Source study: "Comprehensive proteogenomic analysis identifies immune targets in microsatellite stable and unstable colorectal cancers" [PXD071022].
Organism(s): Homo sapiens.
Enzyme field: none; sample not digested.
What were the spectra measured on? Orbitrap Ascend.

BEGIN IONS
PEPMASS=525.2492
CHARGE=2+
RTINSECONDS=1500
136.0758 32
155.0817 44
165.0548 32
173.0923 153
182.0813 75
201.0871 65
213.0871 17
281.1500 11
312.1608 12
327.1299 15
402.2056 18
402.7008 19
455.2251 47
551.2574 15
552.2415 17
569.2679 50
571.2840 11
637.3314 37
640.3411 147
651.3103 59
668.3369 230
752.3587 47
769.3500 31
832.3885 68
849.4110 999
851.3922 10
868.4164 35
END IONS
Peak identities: 849.41 is y7, 668.34 is internal-PDNKNV, 173.09 is a2, 182.08 is y1, 832.39 is y7-NH3, 201.09 is b2, 569.27 is internal-PDNKN, 752.36 is y6, 455.23 is internal-PDNK, 637.33 is y5, 868.42 is b8, 136.08 is Imm-Y, 769.35 is b7, 213.09 is internal-PD, 327.13 is internal-PDN, 281.15 is y2, 851.39 is b8-NH3
Rank 1: AEPDNKNVY, probability 0.99
Chemical formula: C45H68N12O17
Error: +1.2 ppm
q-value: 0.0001
From protein: Dolichyl-diphosphooligosaccharide--protein glycosyltransferase subunit 2 (RPN2, P04844)
Residues whose order the peaks leave open: A1-E2, N5-N7